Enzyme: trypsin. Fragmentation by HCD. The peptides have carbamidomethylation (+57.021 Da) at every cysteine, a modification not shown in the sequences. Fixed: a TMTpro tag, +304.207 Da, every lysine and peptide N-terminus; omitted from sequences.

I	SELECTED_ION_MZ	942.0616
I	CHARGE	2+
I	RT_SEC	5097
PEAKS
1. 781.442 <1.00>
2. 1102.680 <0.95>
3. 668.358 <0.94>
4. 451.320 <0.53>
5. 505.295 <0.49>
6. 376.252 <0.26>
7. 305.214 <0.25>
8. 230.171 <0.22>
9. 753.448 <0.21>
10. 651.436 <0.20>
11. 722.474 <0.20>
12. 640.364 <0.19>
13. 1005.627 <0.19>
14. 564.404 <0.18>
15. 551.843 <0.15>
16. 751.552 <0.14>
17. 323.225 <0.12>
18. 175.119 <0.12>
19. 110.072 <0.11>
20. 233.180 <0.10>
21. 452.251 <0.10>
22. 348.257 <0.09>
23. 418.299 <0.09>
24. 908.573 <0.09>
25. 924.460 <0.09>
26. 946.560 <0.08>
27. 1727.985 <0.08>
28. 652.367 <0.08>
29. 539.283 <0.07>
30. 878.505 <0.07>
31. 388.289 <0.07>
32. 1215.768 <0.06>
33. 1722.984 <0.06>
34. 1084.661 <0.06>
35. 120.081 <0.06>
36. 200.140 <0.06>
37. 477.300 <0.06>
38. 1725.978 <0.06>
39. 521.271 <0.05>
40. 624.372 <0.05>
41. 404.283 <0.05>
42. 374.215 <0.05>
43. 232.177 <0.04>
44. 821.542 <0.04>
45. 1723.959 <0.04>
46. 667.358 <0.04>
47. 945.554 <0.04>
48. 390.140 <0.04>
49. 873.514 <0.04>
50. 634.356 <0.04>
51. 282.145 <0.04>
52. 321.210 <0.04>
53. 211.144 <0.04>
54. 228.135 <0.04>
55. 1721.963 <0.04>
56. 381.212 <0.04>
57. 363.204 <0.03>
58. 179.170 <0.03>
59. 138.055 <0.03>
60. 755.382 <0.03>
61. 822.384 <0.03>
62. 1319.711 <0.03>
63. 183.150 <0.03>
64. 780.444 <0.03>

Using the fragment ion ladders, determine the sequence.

Neutral mass 1882.109 Da (precursor m/z 942.0616, 2+).

Start at 19.018 (water plus a proton) and follow the y series from the C-terminus:
y1 451.320: +432.302 = K(+304.21)
y2 564.404: +113.084 = L/I
y3 651.436: +87.032 = S
y4 722.474: +71.038 = A
y5 821.542: +99.068 = V
y6 908.573: +87.031 = S
y7 1005.627: +97.054 = P
y8 1102.680: +97.053 = P
y9 1215.768: +113.088 = L/I
Beyond the last y ion, up to the whole peptide (MH+): 667.35 = a gap, not read here

b ions read from the N-terminal end; the starting point is a proton (1.007):
b1 376.252: +375.245 = A with the terminal +304.21
b2 505.295: +129.043 = E
b3 668.358: +163.063 = Y
b4 781.442: +113.084 = L/I
b? 1319.711: +538.269 = a gap, not read here
From the last b ion up to MH+ less water: 545.39 = a gap (could be K(+304.21) + L/I, in either order)

The matched peptide reads AEYLPPSVASIK and has a calculated mass of 1882.106 Da. Note that the steps do not separate L from I.

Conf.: 99%
Matched peaks:
ion	m/z
y1	451.320
y2	564.404
y3	651.436
y4	722.474
y5	821.542
y6	908.573
y7	1005.627
y8	1102.680
y8^2+	551.843
y9	1215.768
b1	376.252
b2	505.295
b3	668.358
b4	781.442
b10	1319.711
y8-H2O	1084.661
a1	348.257
a2	477.300
a3	640.364
a4	753.448
int. LP-CO	183.150
int. LP	211.144
int. PPS	282.145
int. PPSV	381.212
int. PPSVA	452.251
int. PPSVAS	539.283
cleaved tag	305.214